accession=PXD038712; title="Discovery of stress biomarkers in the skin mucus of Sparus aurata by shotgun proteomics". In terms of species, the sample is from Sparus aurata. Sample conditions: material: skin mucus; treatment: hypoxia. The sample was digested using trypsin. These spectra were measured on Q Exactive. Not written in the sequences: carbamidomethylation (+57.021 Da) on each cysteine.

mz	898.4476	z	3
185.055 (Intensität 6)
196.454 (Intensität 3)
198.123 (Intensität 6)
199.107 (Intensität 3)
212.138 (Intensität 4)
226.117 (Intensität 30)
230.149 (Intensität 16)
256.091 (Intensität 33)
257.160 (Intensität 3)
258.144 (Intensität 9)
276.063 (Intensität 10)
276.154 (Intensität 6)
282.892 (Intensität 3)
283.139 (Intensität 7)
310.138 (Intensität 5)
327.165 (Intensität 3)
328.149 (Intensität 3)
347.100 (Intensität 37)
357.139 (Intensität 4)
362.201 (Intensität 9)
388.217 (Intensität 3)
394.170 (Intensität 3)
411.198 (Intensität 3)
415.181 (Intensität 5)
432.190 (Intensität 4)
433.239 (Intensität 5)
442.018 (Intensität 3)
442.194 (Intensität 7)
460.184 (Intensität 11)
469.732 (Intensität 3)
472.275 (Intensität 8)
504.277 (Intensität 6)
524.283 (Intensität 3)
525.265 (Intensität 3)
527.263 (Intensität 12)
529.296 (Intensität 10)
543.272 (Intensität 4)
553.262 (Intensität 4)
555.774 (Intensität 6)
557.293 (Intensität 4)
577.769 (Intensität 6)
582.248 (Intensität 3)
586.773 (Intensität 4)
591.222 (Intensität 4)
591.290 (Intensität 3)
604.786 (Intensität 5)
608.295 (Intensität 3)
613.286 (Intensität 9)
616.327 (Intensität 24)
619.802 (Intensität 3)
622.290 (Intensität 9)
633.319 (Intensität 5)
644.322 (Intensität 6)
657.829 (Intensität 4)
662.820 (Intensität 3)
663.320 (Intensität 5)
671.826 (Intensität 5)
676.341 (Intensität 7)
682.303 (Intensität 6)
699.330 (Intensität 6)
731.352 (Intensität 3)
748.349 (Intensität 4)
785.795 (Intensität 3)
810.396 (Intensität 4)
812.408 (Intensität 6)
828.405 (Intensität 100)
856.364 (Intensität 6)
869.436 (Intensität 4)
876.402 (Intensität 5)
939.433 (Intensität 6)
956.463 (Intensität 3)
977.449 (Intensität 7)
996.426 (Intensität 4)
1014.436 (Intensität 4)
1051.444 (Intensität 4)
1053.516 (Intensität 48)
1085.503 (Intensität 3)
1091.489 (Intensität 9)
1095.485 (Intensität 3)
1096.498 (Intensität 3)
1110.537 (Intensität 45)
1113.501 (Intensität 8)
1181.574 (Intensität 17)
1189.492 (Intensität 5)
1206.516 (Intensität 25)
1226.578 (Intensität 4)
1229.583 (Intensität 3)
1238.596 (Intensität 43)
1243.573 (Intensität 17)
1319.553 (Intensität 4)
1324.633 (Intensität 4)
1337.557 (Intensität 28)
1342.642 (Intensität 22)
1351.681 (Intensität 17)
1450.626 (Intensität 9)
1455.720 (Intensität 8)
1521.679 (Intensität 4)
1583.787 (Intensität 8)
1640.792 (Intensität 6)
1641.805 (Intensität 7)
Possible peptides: {"TKPTESPQTDSAVIGAGPQPDSGPVEK": "99%"}
Modifications: none
Theoretical neutral mass: 2692.3192 Da
Precursor mass error: +0.7 ppm
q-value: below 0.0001
Protein match: Beta/gamma crystallin 'Greek key' domain-containing protein (A0A671WJC7)
Protein positions: 471-497
Protein's organism: Sparus aurata
Measured neutral mass: 2692.321 Da
Residues the ladder does not order: T1-K2, P3-E5, P7-Q8, T9-D10, P24-V25, E26-K27
Fragment matches:
276.154  y2+
472.275  y4+
529.296  y5+
616.327  y6+
731.352  y7+
828.405  y8+
956.463  y9+
1053.516  y10+
527.263  y10++
1110.537  y11+
555.774  y11++
1181.574  y12+
591.290  y12++
1238.596  y13+
619.802  y13++
1351.681  y14+
676.341  y14++
230.149  b2+
557.293  b5+
644.322  b6+
869.436  b8+
1085.503  b10+
586.773  b11++
1243.573  b12+
622.290  b12++
1342.642  b13+
671.826  b13++
1455.720  b14+
1583.787  b16+
1640.792  b17+
258.144  y2-H2O+
810.396  y8-H2O+
939.433  y9-NH3+
469.732  y9-H2O++
212.138  b2-H2O+
577.769  b11-H2O++
613.286  b12-H2O++
1324.633  b13-H2O+
662.820  b13-H2O++
198.123  PQ-CO internal
199.107  PT internal
226.117  PQ internal
283.139  GPQ internal
310.138  PTE-H2O internal
327.165  PQT internal
328.149  PTE internal
357.139  PDSG internal
415.181  PTES internal
442.194  ESPQ internal
553.262  PDSGPV internal
582.248  PQPDSG internal
1641.805  b17+ isotope
Likely also present: DCALMDNTQDEAASQK/2 at m/z 898.87, with b2+ 276.063, b3+ 347.100, y3+ 362.201, y4+ 433.239, b4+ 460.184, y5+ 504.277, b5+ 591.222, y6+ 633.319, y7+ 748.349, y8+ 876.402, y9+ 977.449, y10+ 1091.489, y11+ 1206.516, y12+ 1337.557, y14+ 1521.679